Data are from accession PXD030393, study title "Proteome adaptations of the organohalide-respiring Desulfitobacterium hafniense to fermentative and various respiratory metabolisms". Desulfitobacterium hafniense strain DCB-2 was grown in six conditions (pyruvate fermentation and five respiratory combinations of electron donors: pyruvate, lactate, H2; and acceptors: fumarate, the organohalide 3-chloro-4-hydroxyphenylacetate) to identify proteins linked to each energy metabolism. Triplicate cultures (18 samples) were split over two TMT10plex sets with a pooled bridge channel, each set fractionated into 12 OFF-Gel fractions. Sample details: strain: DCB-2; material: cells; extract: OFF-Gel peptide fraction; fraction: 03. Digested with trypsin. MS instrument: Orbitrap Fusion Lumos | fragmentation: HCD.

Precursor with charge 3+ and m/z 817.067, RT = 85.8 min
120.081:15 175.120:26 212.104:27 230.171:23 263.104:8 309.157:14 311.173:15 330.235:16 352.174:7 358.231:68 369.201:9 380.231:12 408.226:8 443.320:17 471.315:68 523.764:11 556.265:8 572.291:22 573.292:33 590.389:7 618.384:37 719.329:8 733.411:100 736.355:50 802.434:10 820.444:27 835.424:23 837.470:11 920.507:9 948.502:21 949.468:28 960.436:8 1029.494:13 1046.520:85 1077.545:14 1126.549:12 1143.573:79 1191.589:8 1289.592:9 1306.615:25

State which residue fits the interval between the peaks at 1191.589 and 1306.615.
The peaks are 115.026 apart, matching aspartate (D) with residue mass 115.027.

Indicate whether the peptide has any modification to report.
Yes, specifically a TMT 6/10/11-plex tag on the N-terminus.

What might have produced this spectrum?
[TMT6plex]-QIFDSQENDPPNVYGFGHR
Est. probability: 0.99
Other possibilities: nothing close

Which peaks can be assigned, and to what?
b4: 733.411
y9: 1046.520
y10: 1143.573
b2: 471.315
b1: 358.231
y6: 736.355
b3: 618.384
y5: 573.292
y8: 949.468
b5: 820.444
int PN: 212.104
y1: 175.120
b9: 1306.615
y7: 835.424
cleaved tag: 230.171
y10++: 572.291
b6: 948.502
a2: 443.320
a1: 330.235
imm(F): 120.081
int PNV: 311.173
int PPN: 309.157
b7: 1077.545
y9-NH3: 1029.494
y10-NH3: 1126.549
y9++: 523.764
b5-H2O: 802.434
y3: 369.201
b9-NH3: 1289.592
a6: 920.507
int FD: 263.104
b8: 1191.589
y5-NH3: 556.265
int PPNV: 408.226
y6-NH3: 719.329
a3: 590.389
y3-NH3: 352.174

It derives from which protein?
Oxidoreductase domain protein (Dhaf_4503, B8FWK6), residues 278 to 296.

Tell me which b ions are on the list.
b1, b2, b3, b4, b5, b6, b7, b8 and b9.

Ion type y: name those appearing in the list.
y1, y3, y5, y6, y7, y8, y9 and y10.